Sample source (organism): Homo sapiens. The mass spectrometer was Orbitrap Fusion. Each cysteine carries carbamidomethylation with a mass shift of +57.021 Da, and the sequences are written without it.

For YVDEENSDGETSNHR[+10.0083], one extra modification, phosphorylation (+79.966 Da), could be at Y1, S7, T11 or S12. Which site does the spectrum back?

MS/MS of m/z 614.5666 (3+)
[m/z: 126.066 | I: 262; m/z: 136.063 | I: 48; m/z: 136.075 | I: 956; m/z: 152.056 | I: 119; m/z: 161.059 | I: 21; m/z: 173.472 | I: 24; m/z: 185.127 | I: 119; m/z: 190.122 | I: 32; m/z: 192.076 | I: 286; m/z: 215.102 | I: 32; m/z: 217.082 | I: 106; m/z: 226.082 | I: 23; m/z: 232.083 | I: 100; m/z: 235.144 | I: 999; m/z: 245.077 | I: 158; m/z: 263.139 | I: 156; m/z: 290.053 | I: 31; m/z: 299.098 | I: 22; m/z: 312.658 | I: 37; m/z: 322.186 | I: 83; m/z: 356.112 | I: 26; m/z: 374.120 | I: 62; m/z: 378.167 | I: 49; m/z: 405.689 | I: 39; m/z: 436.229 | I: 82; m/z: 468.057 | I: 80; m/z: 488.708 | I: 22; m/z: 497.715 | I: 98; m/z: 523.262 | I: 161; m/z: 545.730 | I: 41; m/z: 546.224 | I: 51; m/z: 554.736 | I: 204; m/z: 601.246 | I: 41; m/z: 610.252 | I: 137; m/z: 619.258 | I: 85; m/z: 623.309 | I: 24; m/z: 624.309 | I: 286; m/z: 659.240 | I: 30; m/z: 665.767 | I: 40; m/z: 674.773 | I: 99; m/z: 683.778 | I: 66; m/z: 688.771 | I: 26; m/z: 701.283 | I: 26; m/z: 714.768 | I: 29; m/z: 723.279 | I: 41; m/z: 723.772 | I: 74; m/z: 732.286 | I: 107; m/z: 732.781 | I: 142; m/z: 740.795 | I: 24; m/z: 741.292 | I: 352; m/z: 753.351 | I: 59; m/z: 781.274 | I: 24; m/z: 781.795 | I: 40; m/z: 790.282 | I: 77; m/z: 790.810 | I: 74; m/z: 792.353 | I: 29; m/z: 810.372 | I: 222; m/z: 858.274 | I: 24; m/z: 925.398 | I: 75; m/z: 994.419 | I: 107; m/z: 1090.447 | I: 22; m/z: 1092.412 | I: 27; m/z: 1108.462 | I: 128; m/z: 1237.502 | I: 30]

The site is S7, that is, YVDEENS[+79.9663]DGETSNHR[+10.0083]. S7, not T11, is consistent with y5 at 624.309, y7 at 810.372 and y8 at 925.398. Placement on S7 fits y4 at 523.262, y5 at 624.309 and y7 at 810.372; placement on S12 does not. S7 accounts for b2 at 263.139, b3 at 378.167 and y13 2+ at 790.282, which Y1 cannot do.

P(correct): 99%
Peak labels: 136.075 is Imm-Y | 185.127 is y1 | 215.102 is VD internal | 217.082 is DE-CO internal | 235.144 is a2 | 245.077 is DE internal | 263.139 is b2 | 312.658 is y5 2+ | 322.186 is y2 | 356.112 is DEE-H2O internal | 374.120 is DEE internal | 378.167 is b3 | 405.689 is y7 2+ | 436.229 is y3 | 497.715 is y9-H3PO4 2+ | 523.262 is y4 | 554.736 is y10-H3PO4 2+ | 619.258 is y11-H3PO4 2+ | 624.309 is y5 | 659.240 is y11-H2O 2+ | 683.778 is y12-H3PO4 2+ | 732.286 is b6-H2O | 741.292 is y13-H3PO4 2+ | 753.351 is y6 | 781.274 is y13-H2O 2+ | 790.282 is y13 2+ | 810.372 is y7 | 925.398 is y8 | 994.419 is y9-H3PO4 | 1108.462 is y10-H3PO4 | 1237.502 is y11-H3PO4